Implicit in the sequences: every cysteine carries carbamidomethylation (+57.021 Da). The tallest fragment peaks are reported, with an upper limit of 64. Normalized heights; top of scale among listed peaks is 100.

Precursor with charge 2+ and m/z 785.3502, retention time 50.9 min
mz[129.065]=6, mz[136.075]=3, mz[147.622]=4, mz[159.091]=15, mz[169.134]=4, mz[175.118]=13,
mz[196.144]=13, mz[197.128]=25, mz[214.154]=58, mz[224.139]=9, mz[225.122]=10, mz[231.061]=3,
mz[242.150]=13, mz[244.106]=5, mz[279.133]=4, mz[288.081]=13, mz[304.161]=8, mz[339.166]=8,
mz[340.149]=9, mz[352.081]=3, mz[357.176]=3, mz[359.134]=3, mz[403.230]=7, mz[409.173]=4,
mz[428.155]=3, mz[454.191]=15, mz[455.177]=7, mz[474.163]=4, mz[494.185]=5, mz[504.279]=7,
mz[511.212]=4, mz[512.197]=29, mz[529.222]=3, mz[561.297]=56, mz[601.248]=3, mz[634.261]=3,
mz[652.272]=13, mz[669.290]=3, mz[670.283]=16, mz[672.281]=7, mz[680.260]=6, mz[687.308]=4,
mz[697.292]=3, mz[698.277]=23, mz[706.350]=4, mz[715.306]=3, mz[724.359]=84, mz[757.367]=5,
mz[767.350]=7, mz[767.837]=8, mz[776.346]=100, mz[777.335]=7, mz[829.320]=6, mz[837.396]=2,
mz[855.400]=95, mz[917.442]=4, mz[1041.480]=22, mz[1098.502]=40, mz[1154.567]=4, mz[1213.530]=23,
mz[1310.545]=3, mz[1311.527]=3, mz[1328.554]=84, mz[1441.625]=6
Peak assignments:
- y1, 175.118
- y2, 304.161
- y3, 403.230
- y4, 504.279
- y5, 561.297
- y6, 724.359
- y7, 855.400
- y8, 1041.480
- y9, 1098.502
- y10, 1213.530
- y11, 1328.554
- b2, 242.150
- b3, 357.176
- b5, 529.222
- b6, 715.306
- y6-H2O, 706.350
- y7-H2O, 837.396
- y11-H2O, 1310.545
- y11-NH3, 1311.527
- b2-H2O, 224.139
- b2-NH3, 225.122
- b3-H2O, 339.166
- b3-NH3, 340.149
- b4-H2O, 454.191
- b4-NH3, 455.177
- b5-H2O, 511.212
- b5-NH3, 512.197
- b6-H2O, 697.292
- b6-NH3, 698.277
- b7-NH3, 829.320
- a2, 214.154
- a6, 687.308
- p-H2O^2, 776.346
- DD internal, 231.061
- GW internal, 244.106
- DDG internal, 288.081
- DGW internal, 359.134
- DDGW internal, 474.163
- immonium Y, 136.075
- immonium W, 159.091
Putative IDs:
* QIDDGWMYGTVER 0.99
Modifications: none | Calculated monoisotopic mass: 1568.6929 Da | Precursor error: -4.5 ppm | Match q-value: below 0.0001 | Peptide ends: one end was not made by the enzyme | Residues the ladder does not order: Q1-I2

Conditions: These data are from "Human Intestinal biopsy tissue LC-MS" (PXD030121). Origin (species): Homo sapiens. Experimental condition: material: colon biopsy tissue; clinical group: severe ulcerative colitis; treatment: none (no infliximab history). Peptides were generated by digestion with trypsin. Instrument: Orbitrap Exploris 480, HCD.